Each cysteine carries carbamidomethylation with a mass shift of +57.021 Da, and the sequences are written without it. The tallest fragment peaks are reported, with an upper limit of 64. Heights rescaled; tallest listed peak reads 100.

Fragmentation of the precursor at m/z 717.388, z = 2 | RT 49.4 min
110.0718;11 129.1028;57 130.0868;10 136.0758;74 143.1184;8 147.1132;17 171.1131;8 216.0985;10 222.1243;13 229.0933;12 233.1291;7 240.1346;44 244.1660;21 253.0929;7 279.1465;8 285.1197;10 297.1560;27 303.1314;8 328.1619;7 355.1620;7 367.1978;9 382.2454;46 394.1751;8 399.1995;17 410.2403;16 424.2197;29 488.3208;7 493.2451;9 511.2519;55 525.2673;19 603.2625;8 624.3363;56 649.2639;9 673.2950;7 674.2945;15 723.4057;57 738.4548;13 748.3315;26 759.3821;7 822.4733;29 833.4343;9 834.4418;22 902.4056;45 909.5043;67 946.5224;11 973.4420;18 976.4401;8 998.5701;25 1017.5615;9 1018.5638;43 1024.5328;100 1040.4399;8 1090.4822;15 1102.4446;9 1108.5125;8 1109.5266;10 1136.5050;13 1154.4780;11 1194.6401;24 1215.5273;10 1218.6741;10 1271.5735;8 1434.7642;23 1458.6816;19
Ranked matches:
1. [Gln->pyro-Glu]-QKGIDSVVLSGGYK - 99%
PTMs: cyclisation to pyroglutamate on the N-terminus
Elemental formula: C64H104N16O21
Bond coverage: 11 of 13
Protein: Pyridine nucleotide-disulfide oxidoreductase (FUT82_17000, A0A0B7GSM5)
Order not shown by the fragments: Q1-K2, G12-Y13
Identified fragments:
147.11 → y1
367.20 → y3
424.22 → y4
511.25 → y5
624.34 → y6
723.41 → y7
822.47 → y8
909.50 → y9
1024.53 → y10
1194.64 → y12
240.13 → b2
297.16 → b3
410.24 → b4
525.27 → b5
129.10 → y1-H2O
130.09 → y1-NH3
493.25 → y5-H2O
222.12 → b2-H2O
279.15 → b3-H2O
382.25 → a4
143.12 → int(GI-CO)
171.11 → int(GI)
136.08 → imm(Y)
Probably mixed in: DRM[Oxidation]ETVYENPYILIHDK, 3+, precursor 718.02. Ions: y3 399.20, b5 649.26, y6 738.45, b6 748.33, y8 998.57, b8 1040.44, b9 1154.48

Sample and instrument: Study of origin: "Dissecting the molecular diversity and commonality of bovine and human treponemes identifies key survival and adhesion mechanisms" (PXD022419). Experimental condition: organism: Treponema phagedenis; material: cell pellet. Digestion protease: trypsin. Measurements were performed with Q Exactive as the instrument.